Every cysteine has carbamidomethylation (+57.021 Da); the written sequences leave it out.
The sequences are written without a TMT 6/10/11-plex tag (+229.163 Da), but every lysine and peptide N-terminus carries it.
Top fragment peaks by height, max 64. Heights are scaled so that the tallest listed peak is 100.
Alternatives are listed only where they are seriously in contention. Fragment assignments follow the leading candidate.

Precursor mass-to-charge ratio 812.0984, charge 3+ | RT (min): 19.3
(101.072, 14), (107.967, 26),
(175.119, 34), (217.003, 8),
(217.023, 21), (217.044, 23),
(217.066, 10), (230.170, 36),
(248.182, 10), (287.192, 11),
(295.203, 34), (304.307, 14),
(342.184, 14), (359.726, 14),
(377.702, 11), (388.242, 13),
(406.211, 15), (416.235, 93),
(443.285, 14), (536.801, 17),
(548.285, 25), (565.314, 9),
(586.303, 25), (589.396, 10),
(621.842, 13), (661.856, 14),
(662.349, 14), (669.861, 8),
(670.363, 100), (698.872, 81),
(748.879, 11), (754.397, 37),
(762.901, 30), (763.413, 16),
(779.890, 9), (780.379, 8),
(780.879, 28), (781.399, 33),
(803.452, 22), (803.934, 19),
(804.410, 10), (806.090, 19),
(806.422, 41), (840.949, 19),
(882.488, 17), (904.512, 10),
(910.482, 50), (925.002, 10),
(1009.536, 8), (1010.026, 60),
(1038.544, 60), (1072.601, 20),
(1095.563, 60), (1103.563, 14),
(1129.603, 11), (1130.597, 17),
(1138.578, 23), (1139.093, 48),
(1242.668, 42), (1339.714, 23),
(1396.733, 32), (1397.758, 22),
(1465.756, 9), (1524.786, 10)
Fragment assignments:
* 101.072 = imm. Q
* 175.119 = y1
* 230.170 = cleaved tag
* 287.192 = b1
* 295.203 = y3^2+
* 359.726 = y4^2+
* 388.242 = a2
* 416.235 = b2
* 536.801 = y8^2+
* 565.314 = y9^2+
* 586.303 = b4
* 589.396 = y3
* 621.842 = y10^2+
* 661.856 = y11-NH3^2+
* 670.363 = y11^2+
* 698.872 = y12^2+
* 754.397 = b6
* 762.901 = y13^2+
* 803.934 = y14-NH3^2+
* 806.090 = prec-H2O^3+
* 806.422 = prec-NH3^3+
* 840.949 = y15^2+
* 882.488 = a8
* 904.512 = y6
* 910.482 = b8
* 925.002 = y17^2+
* 1010.026 = y19^2+
* 1038.544 = b9
* 1072.601 = y8
* 1095.563 = b10
* 1129.603 = y9
* 1130.597 = b20^2+
* 1242.668 = y10
* 1339.714 = y11
* 1396.733 = y12
* 1524.786 = y13
First choice: GEP[Oxidation]GPAGVQGPP[Oxidation]GPAGEEGKR
Confidence: 75%
Measured neutral mass: 2433.273 Da

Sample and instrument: The material is from Rattus norvegicus. Experimental condition: material: adenohypophysis; multiplexed conditions: negative control and GnRH (gonadorelin) treated. The sample was digested using trypsin. Setup: Q Exactive HF, HCD.